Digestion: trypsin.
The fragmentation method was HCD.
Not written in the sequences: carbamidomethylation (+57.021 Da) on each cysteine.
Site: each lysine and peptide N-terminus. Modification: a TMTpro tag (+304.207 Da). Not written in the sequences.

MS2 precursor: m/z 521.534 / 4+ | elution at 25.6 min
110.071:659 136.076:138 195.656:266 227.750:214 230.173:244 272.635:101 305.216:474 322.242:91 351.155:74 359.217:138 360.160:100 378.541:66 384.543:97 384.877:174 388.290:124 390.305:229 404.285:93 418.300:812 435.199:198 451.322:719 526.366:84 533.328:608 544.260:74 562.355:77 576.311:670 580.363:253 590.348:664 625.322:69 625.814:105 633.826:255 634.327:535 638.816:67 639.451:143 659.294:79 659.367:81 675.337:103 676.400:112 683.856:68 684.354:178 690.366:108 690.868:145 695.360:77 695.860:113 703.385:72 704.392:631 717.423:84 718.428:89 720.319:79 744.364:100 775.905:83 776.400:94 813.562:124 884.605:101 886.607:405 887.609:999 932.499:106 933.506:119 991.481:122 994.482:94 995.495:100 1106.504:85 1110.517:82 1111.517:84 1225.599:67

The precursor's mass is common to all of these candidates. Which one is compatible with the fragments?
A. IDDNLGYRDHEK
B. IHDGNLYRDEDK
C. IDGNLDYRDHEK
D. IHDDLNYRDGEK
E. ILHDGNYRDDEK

(C)
The counts of b and y ions that match are 11 for A, 2 for B, 15 for C, 3 for D and 3 for E.

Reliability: firm, 99%
Interpreted peaks: 418.300 b1, 451.322 y1, 576.311 y6++, 590.348 b3, 110.071 imm. H, 704.392 b4, 533.328 b2, 305.216 cleaved tag, 633.826 y7++, 580.363 y2, 390.305 a1, 435.199 int(DYR), 690.868 y8++ M+1, 359.217 y3++, 136.076 imm. Y, 933.506 b6 M+1, 676.400 a4, 690.366 y8++, 932.499 b6, 675.337 b9-NH3++, 384.543 y6+++, 776.400 y10++ M+1, 717.423 y3, 775.905 y10++, 562.355 a3, 683.856 b9++